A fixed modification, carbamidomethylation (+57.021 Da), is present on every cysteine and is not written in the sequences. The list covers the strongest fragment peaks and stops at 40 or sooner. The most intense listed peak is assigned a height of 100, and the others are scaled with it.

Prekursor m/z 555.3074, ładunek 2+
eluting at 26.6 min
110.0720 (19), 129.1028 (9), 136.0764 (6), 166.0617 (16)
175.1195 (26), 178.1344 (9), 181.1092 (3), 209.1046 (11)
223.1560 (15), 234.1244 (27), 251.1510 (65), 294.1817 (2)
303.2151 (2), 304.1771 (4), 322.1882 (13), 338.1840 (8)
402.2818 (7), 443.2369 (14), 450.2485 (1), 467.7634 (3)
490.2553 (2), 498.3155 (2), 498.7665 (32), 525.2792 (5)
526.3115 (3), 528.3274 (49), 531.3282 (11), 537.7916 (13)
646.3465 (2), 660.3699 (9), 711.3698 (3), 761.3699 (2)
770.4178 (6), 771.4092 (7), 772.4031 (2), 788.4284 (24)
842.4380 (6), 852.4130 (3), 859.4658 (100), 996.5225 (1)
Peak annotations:
  175.1195 y1 +R
  303.2151 y2 +K
  402.2818 y3 +V
  531.3282 y4 +E
  660.3699 y5 +E
  788.4284 y6 +Q
  859.4658 y7 +A
  996.5225 y8 +H
  498.7665 y8++
  251.1510 b2 +LH
  322.1882 b3 +A
  450.2485 b4 +Q
  770.4178 y6-H2O
  771.4092 y6-NH3
  842.4380 y7-NH3
  490.2553 y8-NH3++
  304.1771 b3-H2O
  223.1560 a2
  181.1092 internal HA-CO
  209.1046 internal HA
  110.0720 Imm-H
Proposed peptide: LHAQEEVKR
Est. probability: 0.99
Competing matches: n/a
Error: +1.2 ppm; Cleavages seen: 8 of 8; From protein: 26S proteasome regulatory subunit 6B (PSMC4, P43686); Position in protein: 73-81; Precursor neutral mass: 1108.600 Da; Stretches of unproven order: none

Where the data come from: Material from Homo sapiens was analysed. Fragmentation: HCD.